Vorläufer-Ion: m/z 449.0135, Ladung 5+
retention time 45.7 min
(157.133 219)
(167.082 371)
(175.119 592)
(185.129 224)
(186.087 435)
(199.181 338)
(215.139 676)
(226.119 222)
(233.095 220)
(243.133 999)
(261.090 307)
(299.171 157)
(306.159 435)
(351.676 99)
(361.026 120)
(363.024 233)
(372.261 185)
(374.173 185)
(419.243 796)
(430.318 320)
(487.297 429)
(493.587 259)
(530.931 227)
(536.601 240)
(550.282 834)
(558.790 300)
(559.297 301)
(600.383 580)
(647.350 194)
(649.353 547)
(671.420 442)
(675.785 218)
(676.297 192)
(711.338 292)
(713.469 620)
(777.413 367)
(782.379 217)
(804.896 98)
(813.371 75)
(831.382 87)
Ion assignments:
m/z 175.119: y1
m/z 215.139: a2
m/z 233.095: internal-EM-CO
m/z 243.133: b2
m/z 261.090: internal-EM
m/z 306.159: y2
m/z 374.173: b3
m/z 419.243: y3
m/z 493.587: y12 3+
m/z 536.601: y13 3+
m/z 550.282: y4
m/z 649.353: y5
m/z 777.413: y6
Likeliest peptide: LEMEMEAARHEHQVMLMR (99%)
Modified residues: none
Formula: C92H153N29O28S4
Error: -0.5 ppm
Matched intensity: 47%
Cleavages seen: 10 of 17
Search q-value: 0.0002
Taxon: Mus musculus
Likely also present: GQLLAQLR/2 at m/z 449.78, with b2 186.087, b3 299.171, y4 487.297, y5 600.383, y6 713.469

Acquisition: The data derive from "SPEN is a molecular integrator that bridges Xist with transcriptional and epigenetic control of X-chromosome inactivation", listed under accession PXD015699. Species: Mus musculus. Conditions of this sample: material: nuclear extract; extract: GFP-trap immunoprecipitate. The proteins were cleaved with trypsin. Acquisition details: instrument Q Exactive HF-X, fragmentation HCD.